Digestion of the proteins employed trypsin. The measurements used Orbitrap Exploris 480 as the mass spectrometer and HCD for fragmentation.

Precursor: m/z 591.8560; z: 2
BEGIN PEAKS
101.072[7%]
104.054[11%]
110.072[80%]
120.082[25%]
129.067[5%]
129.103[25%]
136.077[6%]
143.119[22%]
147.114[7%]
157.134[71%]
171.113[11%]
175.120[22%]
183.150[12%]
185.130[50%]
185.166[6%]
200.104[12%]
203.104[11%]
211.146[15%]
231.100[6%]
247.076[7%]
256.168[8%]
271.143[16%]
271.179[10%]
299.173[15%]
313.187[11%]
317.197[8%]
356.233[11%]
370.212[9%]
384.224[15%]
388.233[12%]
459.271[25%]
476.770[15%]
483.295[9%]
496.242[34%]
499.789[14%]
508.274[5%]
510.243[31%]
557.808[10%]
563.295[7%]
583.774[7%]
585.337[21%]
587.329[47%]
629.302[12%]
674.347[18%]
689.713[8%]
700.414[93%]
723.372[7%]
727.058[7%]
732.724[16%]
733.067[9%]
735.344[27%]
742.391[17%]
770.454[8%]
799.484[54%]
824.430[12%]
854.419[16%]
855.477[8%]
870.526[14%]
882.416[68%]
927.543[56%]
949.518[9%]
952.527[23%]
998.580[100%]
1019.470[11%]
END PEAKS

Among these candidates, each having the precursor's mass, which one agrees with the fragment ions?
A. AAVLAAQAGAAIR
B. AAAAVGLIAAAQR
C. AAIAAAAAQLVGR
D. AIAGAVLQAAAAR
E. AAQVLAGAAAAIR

Candidate D. Matched fragment ions of the b and y series: 1 for A, 3 for B, 3 for C, 16 for D and 5 for E.

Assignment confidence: 0.99
Peak assignments: {"175.120": "y(1)", "317.197": "y(3)", "388.233": "y(4)", "459.271": "y(5)", "587.329": "y(6)", "700.414": "y(7)", "799.484": "y(8)", "870.526": "y(9)", "927.543": "y(10)", "998.580": "y(11)", "499.789": "y(11)²⁺", "185.130": "b(2)", "256.168": "b(3)", "313.187": "b(4)", "384.224": "b(5)", "483.295": "b(6)", "157.134": "a(2)", "356.233": "a(5)", "129.067": "int. AG", "143.119": "int. AV-CO", "171.113": "int. AV", "200.104": "int. QA", "271.143": "int. QAA", "299.173": "int. AGAV", "101.072": "imm. Q"}